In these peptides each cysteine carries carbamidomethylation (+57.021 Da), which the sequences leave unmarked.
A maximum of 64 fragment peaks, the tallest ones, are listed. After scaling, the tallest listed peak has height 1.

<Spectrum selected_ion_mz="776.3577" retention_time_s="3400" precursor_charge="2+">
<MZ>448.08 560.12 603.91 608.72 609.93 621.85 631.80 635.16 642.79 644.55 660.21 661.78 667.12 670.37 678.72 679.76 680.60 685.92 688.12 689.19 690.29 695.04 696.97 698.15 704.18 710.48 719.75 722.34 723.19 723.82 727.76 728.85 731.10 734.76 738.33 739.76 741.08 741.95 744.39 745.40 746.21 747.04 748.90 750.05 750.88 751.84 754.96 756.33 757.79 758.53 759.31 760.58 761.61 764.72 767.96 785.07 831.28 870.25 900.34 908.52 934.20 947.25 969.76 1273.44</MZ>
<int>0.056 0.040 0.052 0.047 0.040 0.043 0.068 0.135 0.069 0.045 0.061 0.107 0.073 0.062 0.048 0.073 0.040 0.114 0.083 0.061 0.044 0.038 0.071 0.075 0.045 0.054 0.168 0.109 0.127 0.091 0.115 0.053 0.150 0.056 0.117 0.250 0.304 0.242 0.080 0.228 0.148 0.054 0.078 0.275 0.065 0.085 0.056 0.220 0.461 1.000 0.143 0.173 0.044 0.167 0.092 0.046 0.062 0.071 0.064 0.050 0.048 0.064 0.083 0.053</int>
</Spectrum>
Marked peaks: 448.08 = y3; 704.18 = b6-NH3; 760.58 = y7; 761.61 = y7 iso1
Ranked matches:
1. M(+15.99)AENCVAAAAVICR 90%
Modifications: oxidation on M1 | Precursor error: +0.3 ppm | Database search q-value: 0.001 | From protein: Pyruvate kinase (PMACD_LOCUS1331, A0A821M754) | Order taken from the database: M1-A7, A8-V11, I12-R14

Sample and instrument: The sample derives from Pieris rapae rapae. Experimental condition: health: wild-caught adult male. Protease: trypsin. Measured on Orbitrap Fusion Lumos (CID). The fragment scans are low resolution (about ±0.5 m/z).